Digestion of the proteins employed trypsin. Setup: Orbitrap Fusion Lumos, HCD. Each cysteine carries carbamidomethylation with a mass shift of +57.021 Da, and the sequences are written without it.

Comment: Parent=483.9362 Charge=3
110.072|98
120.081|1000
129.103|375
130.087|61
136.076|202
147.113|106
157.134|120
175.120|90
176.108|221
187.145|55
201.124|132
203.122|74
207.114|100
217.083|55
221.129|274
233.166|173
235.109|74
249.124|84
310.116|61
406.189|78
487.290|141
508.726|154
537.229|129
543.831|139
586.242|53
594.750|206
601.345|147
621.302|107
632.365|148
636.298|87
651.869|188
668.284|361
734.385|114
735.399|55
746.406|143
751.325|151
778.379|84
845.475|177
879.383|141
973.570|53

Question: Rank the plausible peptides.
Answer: FTDIKVNPTTSVK
Confidence in the match: 0.99
Competing matches: none found

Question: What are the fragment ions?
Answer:
y1 147.113
y6 632.365
y7 746.406
y8 845.475
y9 973.570
y9++ 487.290
y10++ 543.831
y11++ 601.345
y12++ 651.869
b2 249.124
y1-H2O 129.103
y1-NH3 130.087
a2 221.129
int. TD 217.083
imm F 120.081

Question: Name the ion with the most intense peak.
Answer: Assignment for m/z 120.081: imm F, i.e. the immonium ion of phenylalanine.

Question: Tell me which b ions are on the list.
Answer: b2.

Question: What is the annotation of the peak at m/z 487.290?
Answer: m/z: 487.290 | Ion: y9++ | Description: the last 9 residues (KVNPTTSVK), charge 2+